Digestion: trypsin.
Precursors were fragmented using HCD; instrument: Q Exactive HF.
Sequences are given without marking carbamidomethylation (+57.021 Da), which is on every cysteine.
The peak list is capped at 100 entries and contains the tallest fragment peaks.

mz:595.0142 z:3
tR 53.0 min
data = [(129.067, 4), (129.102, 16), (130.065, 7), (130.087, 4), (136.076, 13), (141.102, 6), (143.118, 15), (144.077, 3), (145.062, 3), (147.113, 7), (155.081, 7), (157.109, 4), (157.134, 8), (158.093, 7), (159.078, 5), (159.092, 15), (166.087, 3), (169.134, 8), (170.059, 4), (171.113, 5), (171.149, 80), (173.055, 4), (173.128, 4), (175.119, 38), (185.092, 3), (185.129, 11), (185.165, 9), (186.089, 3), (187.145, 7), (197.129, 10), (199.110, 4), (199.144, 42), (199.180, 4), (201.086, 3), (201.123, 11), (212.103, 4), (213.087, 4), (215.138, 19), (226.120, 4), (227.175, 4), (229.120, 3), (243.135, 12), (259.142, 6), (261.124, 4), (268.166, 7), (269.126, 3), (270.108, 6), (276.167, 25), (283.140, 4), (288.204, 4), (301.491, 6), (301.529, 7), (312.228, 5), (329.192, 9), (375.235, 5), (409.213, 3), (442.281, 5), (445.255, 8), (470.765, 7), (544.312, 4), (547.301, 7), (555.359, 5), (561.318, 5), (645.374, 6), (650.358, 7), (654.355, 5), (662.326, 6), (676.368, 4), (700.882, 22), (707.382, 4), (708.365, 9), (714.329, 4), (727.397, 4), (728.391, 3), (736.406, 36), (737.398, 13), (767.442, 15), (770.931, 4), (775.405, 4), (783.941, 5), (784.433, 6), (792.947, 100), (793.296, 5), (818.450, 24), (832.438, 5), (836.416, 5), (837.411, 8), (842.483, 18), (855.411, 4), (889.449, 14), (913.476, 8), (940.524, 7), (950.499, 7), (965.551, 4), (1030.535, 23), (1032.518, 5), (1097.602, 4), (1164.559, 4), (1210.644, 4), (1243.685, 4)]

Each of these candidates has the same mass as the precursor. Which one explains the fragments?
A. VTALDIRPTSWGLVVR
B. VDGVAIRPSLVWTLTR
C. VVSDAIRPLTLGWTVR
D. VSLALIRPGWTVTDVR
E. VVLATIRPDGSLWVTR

Best fit: E

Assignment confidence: 99%
Fragment annotation: int(GS) (145.062); y1-H2O (157.109); int(LA-CO) (157.134); y1-NH3 (158.093); W immonium (159.092); a2 (171.149); int(DG) (173.055); int(SL-CO) (173.128); y1 (175.119); int(PD-CO) (185.092); int(LA) (185.129); int(TI-CO) (187.145); int(TI-H2O) (197.129); b2 (199.144); int(SL) (201.123); int(PD) (213.087); int(TI) (215.138); y2-NH3 (259.142); int(PDG) (270.108); y2 (276.167); b3 (312.228); y5-NH3²⁺ (329.192); y3 (375.235); int(ATIR) (442.281); y4 (561.318); y11²⁺ (650.358); y12²⁺ (700.882); y13-H2O²⁺ (727.397); y13²⁺ (736.406); y14-H2O²⁺ (783.941); y14-NH3²⁺ (784.433); y14²⁺ (792.947); y7 (818.450); y15²⁺ (842.483); y9 (1030.535)